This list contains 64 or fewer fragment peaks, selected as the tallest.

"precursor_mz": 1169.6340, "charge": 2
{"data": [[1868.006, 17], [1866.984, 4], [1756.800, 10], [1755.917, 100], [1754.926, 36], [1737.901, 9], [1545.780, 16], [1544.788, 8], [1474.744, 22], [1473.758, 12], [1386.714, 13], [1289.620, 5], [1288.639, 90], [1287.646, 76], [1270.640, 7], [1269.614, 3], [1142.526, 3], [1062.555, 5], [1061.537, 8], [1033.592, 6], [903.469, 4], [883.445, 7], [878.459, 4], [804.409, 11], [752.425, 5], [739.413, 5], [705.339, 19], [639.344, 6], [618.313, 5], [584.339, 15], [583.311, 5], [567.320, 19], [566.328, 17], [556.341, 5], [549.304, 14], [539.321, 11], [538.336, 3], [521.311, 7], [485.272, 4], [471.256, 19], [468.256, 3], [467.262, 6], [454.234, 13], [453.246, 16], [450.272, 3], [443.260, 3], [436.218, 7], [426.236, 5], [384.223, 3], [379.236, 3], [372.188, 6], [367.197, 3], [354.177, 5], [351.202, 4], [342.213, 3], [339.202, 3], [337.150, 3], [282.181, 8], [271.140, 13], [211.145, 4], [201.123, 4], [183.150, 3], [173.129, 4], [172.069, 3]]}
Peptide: TVGNVLPLASVPEGTVVSNVEEK
Estimated probability: 99%
Monoisotopic mass: 2337.2428 Da | Error: +4.6 ppm | Matched intensity: 63% | Bond coverage: 13 of 22 | Protein's organism: Sordaria macrospora | Specificity: one end was not made by the enzyme
Fragment assignments: [(173.129, "a2"), (183.150, "int(LP-CO)"), (201.123, "b2"), (211.145, "int(LP)"), (271.140, "int(VGN)"), (282.181, "int(PLA)"), (354.177, "b4-H2O"), (372.188, "b4"), (384.223, "int(GNVL)"), (443.260, "a5"), (453.246, "b5-H2O"), (454.234, "b5-NH3"), (471.256, "b5"), (566.328, "b6-H2O"), (567.320, "b6-NH3"), (583.311, "int(PEGTVV)"), (584.339, "b6"), (618.313, "y5"), (705.339, "y6"), (804.409, "y7"), (903.469, "y8"), (1033.592, "b11-H2O"), (1061.537, "y10"), (1269.614, "y12-H2O"), (1270.640, "y12-NH3"), (1287.646, "y12"), (1288.639, "y12 M+1"), (1386.714, "y13"), (1473.758, "y14"), (1544.788, "y15"), (1737.901, "y17-NH3"), (1754.926, "y17"), (1868.006, "y18")]

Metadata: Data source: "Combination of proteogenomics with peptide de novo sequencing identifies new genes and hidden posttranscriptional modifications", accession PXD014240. Material from Sordaria macrospora was analysed. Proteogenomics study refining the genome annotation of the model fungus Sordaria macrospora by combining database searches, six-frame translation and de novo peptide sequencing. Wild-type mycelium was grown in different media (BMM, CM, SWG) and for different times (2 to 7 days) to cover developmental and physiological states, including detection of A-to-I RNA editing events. The proteins were cleaved with trypsin.